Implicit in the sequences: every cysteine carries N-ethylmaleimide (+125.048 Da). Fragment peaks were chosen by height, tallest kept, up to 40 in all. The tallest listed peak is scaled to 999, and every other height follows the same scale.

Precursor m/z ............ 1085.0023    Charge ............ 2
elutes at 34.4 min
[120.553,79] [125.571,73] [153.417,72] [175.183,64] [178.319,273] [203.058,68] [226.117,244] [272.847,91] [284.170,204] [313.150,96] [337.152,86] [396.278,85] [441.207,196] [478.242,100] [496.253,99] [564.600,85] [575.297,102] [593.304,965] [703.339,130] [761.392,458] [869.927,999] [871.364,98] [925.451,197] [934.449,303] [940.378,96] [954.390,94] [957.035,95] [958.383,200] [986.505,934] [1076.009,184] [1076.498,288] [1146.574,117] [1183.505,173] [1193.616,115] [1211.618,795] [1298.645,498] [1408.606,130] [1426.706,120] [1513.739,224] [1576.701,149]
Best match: WDEPQSQSPQPGAPAPPDHK (0.99)
Modifications: none | Mass error: -1.0 ppm | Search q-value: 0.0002 | Measured neutral mass: 2167.990 Da | Order not fixed by the main ion series: W1-D2, P4-Q5, P9-Q10, P11-A13, P14-A15, P17-D18, H19-K20
Fragment assignments: int(PQ) = 226.12; y2 = 284.17; int(PQS) = 313.15; int(PQSQ) = 441.21; y4-18 = 478.24; y4 = 496.25; y5-18 = 575.30; y5 = 593.30; y7 = 761.39; y17^2 = 869.93; b7 = 871.36; y18-18^2 = 925.45; y18^2 = 934.45; b8-18 = 940.38; b8 = 958.38; y10 = 986.51; precursor-18^2 = 1076.01; precursor-17^2 = 1076.50; b10 = 1183.51; y12-18 = 1193.62; y12 = 1211.62; y13 = 1298.65; b13 = 1408.61; y14 = 1426.71; y15 = 1513.74; b15 = 1576.70

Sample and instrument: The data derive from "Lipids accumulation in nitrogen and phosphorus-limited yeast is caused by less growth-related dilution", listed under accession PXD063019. Species in the dataset: Yarrowia lipolytica and Rhodotorula toruloides. The sample: strain: IFO0880; material: cells; method: label-free data-dependent acquisition, Orbitrap Fusion Lumos. Digestion: trypsin. The method of fragmentation was HCD.